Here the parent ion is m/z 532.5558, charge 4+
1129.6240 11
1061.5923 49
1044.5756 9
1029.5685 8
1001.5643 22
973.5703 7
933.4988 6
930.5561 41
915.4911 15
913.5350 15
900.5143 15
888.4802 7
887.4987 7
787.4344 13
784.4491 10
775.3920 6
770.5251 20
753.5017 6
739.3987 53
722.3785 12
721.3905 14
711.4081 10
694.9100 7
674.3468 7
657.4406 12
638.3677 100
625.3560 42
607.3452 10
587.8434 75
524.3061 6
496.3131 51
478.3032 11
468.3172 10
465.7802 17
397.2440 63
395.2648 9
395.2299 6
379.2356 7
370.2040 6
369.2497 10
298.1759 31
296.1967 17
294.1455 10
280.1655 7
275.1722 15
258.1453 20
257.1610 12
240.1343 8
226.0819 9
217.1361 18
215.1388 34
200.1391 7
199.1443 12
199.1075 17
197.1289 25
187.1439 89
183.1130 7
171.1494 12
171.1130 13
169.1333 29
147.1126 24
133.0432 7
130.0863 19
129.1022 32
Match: TPVVVENITLMC(+57.02)LRILQK
Estimated probability: 95%
Formula: C94H167N25O26S2; Mass error: -0.7 ppm; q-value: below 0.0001; Order taken from the database: T1-P2, R14-L16
Peak labels: [(147.11, "y1"), (275.17, "y2"), (657.44, "y5"), (770.53, "y6"), (930.56, "y7"), (465.78, "y7++"), (1061.59, "y8"), (587.84, "y9++"), (638.37, "y10++"), (694.91, "y11++"), (199.11, "b2"), (298.18, "b3"), (397.24, "b4"), (496.31, "b5"), (625.36, "b6"), (739.40, "b7"), (129.10, "y1-H2O"), (130.09, "y1-NH3"), (257.16, "y2-H2O"), (258.15, "y2-NH3"), (753.50, "y6-NH3"), (913.54, "y7-NH3"), (1044.58, "y8-NH3"), (280.17, "b3-H2O"), (379.24, "b4-H2O"), (478.30, "b5-H2O"), (607.35, "b6-H2O"), (721.39, "b7-H2O"), (722.38, "b7-NH3"), (171.11, "a2"), (369.25, "a4"), (468.32, "a5"), (711.41, "a7"), (169.13, "internal PV-CO"), (171.15, "internal VV-CO"), (187.14, "internal IT-CO"), (197.13, "internal PV"), (199.14, "internal VV"), (215.14, "internal IT"), (296.20, "internal PVV"), (395.26, "internal PVVV"), (524.31, "internal PVVVE"), (133.04, "imm(C(cam))")]

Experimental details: Proteins were digested with trypsin. Tandem mass spectra were obtained on Orbitrap Exploris 480 by means of HCD fragmentation.